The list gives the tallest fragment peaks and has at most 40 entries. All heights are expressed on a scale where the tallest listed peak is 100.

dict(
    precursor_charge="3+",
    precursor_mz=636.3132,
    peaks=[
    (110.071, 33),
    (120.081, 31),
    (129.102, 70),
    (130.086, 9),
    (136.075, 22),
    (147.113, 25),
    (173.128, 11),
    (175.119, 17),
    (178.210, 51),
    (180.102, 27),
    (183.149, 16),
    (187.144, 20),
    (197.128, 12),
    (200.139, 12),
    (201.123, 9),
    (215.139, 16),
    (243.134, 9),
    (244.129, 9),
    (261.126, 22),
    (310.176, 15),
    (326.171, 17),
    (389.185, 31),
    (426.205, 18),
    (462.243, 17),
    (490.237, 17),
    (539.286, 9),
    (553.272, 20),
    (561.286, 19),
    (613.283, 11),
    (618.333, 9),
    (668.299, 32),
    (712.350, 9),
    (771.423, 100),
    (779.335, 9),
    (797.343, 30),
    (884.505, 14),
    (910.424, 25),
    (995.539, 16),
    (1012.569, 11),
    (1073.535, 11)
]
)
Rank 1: none found

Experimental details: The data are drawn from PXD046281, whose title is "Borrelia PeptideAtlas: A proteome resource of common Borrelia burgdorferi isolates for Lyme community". The sample is from Borreliella burgdorferi. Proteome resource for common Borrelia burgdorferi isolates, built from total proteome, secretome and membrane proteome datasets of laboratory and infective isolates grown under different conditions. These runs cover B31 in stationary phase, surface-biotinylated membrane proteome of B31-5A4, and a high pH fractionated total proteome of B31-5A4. Sample details: run type: fraction series; strain: B31-5A4; extract: total proteome, high pH reversed-phase fractionation; fraction: fraction 9.